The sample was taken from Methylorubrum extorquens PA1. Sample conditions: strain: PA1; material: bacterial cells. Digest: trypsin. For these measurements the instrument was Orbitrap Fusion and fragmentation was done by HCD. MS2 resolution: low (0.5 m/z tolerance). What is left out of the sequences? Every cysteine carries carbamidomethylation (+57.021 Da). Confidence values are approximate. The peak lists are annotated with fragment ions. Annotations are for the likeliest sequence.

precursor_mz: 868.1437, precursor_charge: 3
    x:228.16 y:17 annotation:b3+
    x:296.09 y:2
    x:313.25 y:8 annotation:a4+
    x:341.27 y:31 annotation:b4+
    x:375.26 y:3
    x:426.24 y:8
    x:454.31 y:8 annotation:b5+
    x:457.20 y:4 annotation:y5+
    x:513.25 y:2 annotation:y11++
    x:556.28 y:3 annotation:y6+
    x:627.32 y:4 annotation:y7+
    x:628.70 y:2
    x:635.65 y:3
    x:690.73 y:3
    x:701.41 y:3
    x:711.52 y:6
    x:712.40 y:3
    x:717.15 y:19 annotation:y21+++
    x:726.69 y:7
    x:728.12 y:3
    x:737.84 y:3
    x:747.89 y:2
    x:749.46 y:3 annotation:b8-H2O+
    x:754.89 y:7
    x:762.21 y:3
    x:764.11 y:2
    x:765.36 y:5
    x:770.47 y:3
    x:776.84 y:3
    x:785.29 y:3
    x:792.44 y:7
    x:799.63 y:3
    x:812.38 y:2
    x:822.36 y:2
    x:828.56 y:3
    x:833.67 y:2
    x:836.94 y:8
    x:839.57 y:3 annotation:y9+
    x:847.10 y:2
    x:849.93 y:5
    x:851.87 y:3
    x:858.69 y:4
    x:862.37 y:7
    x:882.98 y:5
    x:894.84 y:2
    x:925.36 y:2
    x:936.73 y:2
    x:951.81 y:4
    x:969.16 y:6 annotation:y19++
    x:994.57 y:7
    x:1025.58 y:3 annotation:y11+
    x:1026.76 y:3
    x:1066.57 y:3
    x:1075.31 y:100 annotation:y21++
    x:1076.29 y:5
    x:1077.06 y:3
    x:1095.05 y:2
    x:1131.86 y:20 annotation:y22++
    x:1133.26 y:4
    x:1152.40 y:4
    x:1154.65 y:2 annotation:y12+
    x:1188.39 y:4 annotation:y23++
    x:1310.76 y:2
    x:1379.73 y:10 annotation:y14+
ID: GGIIIPDTAKEKPQEGEIVAVGPGAR 99%
Modifications: none
Calculated mass: 2601.4126 Da
Precursor error: -1.3 ppm
Intensity explained: 59%
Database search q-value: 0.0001
Observed mass: 2601.409 Da
Residues the ladder does not order: G1-I3, P6-D7, T8-K12, P13-Q14, G16-E17, I18-V19, G22-R26